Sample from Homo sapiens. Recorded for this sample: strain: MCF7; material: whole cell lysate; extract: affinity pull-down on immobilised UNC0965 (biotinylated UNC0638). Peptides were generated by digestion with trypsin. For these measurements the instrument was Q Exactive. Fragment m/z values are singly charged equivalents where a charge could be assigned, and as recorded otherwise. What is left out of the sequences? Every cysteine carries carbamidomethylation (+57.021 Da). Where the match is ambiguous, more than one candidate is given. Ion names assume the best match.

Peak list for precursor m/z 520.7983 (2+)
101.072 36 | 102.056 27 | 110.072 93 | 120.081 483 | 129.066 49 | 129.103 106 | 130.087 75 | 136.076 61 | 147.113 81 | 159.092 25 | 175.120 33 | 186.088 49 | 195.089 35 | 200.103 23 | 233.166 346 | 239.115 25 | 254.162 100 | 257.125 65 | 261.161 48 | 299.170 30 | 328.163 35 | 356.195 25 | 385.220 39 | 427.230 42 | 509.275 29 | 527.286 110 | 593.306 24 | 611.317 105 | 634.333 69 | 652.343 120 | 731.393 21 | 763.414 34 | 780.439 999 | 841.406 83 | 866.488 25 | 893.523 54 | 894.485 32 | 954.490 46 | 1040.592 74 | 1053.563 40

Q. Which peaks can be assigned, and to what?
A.
  147.113 y1 +K
  527.286 y5
  780.439 y7 +PR
  893.523 y8 +L
  261.161 b2 +FL
  894.485 b8
  129.103 y1-H2O
  130.087 y1-NH3
  509.275 y5-H2O
  763.414 y7-NH3
  233.166 a2
  866.488 a8
  1040.592 precursor
  254.162 PR internal
  634.333 PRPPGE internal
  102.056 imm E
  120.081 imm F

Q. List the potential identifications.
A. {"FLPRPPGEK": "99%"}

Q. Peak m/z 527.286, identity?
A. Peak m/z 527.286 -> y5: the last 5 residues (PPGEK), charge 1+.

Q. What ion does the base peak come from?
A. m/z 780.439 is labelled y7, which refers to the last 7 residues (PRPPGEK), charge 1+.